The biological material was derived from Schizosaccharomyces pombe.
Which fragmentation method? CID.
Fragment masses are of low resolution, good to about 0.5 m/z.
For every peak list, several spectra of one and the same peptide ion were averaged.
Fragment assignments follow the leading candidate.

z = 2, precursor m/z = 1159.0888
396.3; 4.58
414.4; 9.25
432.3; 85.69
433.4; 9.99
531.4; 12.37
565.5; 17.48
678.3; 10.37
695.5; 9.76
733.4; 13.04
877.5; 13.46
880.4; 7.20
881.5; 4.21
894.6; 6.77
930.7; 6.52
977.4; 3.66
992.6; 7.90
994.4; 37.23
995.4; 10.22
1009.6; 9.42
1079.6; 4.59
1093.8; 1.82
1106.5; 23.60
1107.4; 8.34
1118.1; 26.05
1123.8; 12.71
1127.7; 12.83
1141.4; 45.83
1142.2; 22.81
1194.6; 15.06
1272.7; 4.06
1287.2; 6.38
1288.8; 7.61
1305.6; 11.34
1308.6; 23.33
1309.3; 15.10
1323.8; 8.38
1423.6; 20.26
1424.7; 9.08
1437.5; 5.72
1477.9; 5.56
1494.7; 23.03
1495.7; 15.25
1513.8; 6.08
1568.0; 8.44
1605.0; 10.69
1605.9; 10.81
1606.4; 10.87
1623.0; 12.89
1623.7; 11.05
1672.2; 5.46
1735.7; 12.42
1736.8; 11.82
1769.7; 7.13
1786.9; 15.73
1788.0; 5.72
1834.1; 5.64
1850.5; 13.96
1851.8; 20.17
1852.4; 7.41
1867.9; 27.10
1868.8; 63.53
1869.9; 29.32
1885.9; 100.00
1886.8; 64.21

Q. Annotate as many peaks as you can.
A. y4 (432.3), y5 (531.4), y7 (733.4), y8 (880.4), y9 (994.4), y11 (1194.6), y12 (1308.6), y13 (1423.6), y14 (1494.7), y16 (1735.7), b6 (695.5), b8 (894.6), b9 (1009.6), b12 (1323.8), b16 (1786.9), b17 (1885.9), y9-NH3 (977.4), b5-NH3 (565.5), b6-NH3 (678.3), b8-NH3 (877.5), b9-NH3 (992.6), b17-H2O (1867.9), y4 isotope (433.4), y8 isotope (881.5), y9 isotope (995.4), y13 isotope (1424.7), y14 isotope (1495.7), y16 isotope (1736.8), b16 isotope (1788.0), b17 isotope (1886.8)

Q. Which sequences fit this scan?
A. QLLNLLQADNSINM(ox)SDVPSTK - confident